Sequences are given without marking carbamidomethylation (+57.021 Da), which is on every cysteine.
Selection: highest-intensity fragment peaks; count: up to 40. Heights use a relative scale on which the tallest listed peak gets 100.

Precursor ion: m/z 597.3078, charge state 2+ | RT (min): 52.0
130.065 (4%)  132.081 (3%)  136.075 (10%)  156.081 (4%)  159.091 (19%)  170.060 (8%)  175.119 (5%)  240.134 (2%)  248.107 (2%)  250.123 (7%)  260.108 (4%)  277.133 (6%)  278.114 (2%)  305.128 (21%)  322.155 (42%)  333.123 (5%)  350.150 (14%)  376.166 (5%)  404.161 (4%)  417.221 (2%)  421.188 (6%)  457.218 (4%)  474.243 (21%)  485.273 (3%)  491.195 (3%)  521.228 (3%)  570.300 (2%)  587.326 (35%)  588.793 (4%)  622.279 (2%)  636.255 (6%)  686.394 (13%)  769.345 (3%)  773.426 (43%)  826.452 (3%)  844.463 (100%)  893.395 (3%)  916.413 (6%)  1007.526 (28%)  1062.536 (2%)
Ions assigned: 844.463: y8, 773.426: y7, 322.155: a2, 587.326: y5, 1007.526: y9, 474.243: y4, 159.091: immonium W, 350.150: b2, 686.394: y6, 136.075: immonium Y, 421.188: b3, 175.119: y1, 588.793: precursor-17^2, 457.218: y4-17, 826.452: y8-18, 570.300: y5-17, 417.221: y3
Putative IDs:
#1 WYASVIGQNR (confidence 99%)
Mods: none | Chemical formula: C54H80N16O15 | Monoisotopic mass: 1192.5989 Da | Matched intensity: 76% | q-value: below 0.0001

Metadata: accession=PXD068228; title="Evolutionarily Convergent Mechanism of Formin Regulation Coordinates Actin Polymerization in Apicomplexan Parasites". The sample analysed here came from Toxoplasma gondii ME49. Sample conditions: strain: ME49; extract: in-gel tryptic digest. Proteolysis was carried out with trypsin. For these measurements the instrument was Orbitrap Eclipse.